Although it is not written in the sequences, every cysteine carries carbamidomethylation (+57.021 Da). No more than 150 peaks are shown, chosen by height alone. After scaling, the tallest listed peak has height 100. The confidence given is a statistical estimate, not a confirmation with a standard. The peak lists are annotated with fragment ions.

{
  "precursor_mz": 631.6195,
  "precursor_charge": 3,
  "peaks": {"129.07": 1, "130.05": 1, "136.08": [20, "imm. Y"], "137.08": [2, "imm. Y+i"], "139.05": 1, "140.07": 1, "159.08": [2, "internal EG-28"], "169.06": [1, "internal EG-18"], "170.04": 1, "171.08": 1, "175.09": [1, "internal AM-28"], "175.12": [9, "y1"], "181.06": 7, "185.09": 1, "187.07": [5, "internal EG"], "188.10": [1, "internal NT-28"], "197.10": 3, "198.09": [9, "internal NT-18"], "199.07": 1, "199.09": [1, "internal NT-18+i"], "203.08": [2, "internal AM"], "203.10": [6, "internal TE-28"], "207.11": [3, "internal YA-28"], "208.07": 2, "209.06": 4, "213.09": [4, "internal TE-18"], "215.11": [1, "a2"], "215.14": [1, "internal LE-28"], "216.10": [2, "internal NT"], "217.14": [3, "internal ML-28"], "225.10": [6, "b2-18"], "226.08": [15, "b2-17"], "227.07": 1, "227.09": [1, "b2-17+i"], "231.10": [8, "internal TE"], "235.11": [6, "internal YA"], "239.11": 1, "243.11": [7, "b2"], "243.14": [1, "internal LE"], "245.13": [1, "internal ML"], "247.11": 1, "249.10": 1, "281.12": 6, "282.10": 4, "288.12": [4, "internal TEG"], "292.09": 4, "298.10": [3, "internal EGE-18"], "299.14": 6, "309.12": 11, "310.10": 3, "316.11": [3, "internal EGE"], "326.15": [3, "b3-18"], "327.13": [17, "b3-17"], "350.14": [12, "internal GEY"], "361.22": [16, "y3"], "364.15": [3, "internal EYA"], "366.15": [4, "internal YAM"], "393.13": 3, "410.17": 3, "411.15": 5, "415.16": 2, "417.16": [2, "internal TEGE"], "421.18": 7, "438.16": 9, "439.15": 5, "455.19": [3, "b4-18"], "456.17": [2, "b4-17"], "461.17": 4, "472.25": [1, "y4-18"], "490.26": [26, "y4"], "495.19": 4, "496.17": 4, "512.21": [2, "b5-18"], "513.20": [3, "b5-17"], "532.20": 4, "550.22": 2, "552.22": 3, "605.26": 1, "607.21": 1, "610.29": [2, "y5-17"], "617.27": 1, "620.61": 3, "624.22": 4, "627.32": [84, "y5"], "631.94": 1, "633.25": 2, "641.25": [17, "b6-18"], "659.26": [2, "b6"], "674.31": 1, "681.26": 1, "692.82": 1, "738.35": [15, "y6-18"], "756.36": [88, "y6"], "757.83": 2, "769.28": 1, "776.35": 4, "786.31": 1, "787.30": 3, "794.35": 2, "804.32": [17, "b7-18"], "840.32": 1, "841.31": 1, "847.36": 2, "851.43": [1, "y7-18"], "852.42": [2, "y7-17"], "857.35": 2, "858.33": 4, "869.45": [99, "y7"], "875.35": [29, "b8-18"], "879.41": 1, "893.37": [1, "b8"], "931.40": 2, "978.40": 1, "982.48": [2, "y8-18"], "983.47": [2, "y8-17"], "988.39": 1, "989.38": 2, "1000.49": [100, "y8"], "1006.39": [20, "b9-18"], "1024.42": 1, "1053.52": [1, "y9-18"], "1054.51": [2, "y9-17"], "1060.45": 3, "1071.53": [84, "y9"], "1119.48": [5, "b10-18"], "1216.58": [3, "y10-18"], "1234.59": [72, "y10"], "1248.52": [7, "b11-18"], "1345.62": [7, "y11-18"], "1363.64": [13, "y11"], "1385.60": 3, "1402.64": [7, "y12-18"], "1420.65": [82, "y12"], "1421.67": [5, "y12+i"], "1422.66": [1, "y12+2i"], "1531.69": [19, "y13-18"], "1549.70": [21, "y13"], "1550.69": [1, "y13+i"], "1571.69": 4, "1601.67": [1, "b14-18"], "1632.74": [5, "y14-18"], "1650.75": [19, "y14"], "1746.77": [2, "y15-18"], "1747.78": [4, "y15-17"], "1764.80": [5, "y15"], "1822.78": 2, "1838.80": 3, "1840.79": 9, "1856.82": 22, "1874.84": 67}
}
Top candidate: QNTEGEYAMLEHESVR
How sure: 0.99
Theoretical neutral mass: 1891.8370 Da; Matched intensity: 80%; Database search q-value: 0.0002; Source protein: Isocitrate dehydrogenase [NAD] subunit gamma, mitochondrial-like (LOC113502727, A0A7E5WHI0); Order taken from the database: S14-V15

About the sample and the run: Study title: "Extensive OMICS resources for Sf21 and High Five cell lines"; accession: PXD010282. Organisms in this study: Spodoptera frugiperda and Trichoplusia ni. Sample conditions: strain: High Five; material: cells; extract: tryptic peptides, high pH reversed-phase prefractionated; method: MaxQuant Andromeda peak list, HCD FTMS. Protein digestion was performed with trypsin. Charge deconvolution was applied to those fragments whose charge was readable.